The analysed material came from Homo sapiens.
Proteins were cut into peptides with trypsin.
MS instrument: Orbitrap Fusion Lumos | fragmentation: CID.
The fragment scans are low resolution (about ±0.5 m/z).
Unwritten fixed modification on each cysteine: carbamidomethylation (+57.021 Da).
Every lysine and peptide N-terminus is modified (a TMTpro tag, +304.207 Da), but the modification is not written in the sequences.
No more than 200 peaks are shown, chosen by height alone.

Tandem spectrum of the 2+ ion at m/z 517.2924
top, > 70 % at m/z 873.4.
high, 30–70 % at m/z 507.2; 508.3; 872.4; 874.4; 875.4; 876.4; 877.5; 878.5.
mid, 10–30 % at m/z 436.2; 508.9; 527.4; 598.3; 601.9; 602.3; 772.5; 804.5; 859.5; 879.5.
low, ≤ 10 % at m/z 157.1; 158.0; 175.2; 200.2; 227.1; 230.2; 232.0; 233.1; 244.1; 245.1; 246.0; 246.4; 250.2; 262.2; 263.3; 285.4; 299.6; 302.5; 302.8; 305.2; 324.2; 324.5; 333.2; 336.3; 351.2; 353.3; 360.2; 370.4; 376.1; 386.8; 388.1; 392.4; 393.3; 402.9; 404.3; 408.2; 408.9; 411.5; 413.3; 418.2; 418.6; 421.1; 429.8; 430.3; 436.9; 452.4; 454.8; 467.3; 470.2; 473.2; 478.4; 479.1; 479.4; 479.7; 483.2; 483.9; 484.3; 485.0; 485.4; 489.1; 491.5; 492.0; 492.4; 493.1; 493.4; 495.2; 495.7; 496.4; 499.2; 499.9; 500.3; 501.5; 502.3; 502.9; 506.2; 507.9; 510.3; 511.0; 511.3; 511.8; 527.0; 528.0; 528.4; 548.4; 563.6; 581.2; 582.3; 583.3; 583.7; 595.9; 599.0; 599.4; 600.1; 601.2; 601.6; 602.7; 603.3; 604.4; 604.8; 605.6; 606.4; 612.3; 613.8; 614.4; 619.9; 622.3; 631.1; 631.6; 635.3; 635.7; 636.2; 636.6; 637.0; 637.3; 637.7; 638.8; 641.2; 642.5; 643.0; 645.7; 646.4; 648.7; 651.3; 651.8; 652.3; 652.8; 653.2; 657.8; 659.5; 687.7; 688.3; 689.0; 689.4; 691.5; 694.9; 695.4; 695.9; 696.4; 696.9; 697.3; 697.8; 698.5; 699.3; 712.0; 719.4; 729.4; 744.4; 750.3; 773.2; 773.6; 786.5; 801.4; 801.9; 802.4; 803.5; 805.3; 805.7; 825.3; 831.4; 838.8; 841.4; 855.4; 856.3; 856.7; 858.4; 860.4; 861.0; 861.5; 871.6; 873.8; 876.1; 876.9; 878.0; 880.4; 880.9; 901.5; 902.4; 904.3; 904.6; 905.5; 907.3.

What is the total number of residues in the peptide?
Residues: 7.

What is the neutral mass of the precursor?
That works out to 1032.570 Da: (m/z − 1.00728) × 2.

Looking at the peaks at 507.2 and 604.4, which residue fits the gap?
For a gap of 97.2, the match is proline (P), with residue mass 97.1.

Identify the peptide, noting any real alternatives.
MAPPASR - 95%

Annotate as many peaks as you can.
175.2 y(1)
262.2 y(2)
408.2 a(1)
436.2 b(1)
507.2 b(2)
510.3 y(5)-NH3
527.4 y(5)
598.3 y(6)
604.4 b(3)
772.5 b(5)
859.5 b(6)
860.4 b(6) isotope

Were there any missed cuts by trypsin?
The peptide contains none.

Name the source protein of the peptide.
Coiled-coil-helix-coiled-coil-helix domain-containing protein 2 (CHCHD2, Q9Y6H1), residues 12 to 18; it is shared, with other genes numbering 1.

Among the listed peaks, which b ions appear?
b1, b2, b3, b5 and b6.